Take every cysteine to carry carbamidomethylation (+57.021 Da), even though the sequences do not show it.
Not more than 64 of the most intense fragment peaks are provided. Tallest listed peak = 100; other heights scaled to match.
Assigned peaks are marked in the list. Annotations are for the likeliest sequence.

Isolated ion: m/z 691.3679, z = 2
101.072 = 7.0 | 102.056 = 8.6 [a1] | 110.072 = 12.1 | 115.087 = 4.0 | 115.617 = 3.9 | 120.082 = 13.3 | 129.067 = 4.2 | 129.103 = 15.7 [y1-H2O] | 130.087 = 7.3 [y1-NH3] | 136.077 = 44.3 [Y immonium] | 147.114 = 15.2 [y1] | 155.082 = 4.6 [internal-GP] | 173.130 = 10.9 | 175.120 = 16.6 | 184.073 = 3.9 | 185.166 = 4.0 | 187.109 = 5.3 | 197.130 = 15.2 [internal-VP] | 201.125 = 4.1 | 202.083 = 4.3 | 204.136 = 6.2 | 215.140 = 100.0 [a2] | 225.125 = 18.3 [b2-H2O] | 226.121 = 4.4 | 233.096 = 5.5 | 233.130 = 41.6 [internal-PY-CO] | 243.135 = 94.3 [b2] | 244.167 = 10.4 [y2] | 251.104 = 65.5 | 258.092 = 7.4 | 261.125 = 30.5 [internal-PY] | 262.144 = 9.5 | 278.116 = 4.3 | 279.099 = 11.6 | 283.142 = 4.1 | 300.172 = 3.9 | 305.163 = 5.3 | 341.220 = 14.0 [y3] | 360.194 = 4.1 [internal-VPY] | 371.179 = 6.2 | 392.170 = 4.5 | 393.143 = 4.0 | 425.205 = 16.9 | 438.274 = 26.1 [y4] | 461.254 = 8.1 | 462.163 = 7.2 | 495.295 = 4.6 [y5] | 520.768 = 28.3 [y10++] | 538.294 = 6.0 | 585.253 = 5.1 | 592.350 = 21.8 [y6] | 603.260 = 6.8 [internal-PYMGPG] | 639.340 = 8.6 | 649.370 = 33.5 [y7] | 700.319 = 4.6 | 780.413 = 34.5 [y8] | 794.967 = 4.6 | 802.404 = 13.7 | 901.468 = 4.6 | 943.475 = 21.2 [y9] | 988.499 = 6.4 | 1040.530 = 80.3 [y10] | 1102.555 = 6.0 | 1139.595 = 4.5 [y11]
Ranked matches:
1. ELVPYMGPGPPPK	99%
Molecular formula: C65H100N14O17S
Calculated monoisotopic mass: 1380.7112 Da
Error: +7.3 ppm
Explained intensity: 68%
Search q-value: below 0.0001
Source protein: Tfs1p (TFS1, Q5A1M1)
Measured neutral mass: 1380.721 Da
Another precursor seems to contribute: DYNSVYTIYDK/2 at m/z 690.82, with 279.099 is b2, 393.143 is b3, 425.205 is y3, 538.294 is y4, 639.340 is y5, 802.404 is y6, 901.468 is y7, 988.499 is y8

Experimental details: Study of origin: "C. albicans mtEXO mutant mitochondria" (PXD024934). The sample was obtained from Candida albicans. Experimental condition: material: isolated mitochondria; extract: FASP trypsin digest. Protease: trypsin. Fragmentation was carried out by HCD, with LTQ Orbitrap Elite as the instrument.